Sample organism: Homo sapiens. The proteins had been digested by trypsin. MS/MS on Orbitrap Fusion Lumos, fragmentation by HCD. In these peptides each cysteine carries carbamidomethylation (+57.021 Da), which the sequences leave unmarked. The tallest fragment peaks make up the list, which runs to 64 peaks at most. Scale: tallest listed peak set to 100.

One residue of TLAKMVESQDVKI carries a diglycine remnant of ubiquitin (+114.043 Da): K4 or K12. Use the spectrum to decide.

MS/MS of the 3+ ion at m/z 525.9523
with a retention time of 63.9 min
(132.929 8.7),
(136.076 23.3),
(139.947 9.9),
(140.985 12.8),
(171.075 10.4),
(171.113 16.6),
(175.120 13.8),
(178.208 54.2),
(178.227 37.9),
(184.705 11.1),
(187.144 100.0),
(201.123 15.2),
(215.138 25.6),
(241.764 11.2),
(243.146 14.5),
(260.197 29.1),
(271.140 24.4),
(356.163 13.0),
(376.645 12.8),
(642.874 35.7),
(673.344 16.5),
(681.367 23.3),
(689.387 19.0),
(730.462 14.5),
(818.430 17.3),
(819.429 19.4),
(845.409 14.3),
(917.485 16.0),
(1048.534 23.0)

It is on K4, making the peptide TLAK(+114.04)MVESQDVKI. It is K4, and not K12, that fits y2 at 260.197, y6 at 689.387 and y9 at 1048.534.

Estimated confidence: 0.99
Annotation: 187.14 -> a2; 215.14 -> b2; 260.20 -> y2; 681.37 -> y11^2+; 689.39 -> y6; 818.43 -> y7; 917.49 -> y8; 1048.53 -> y9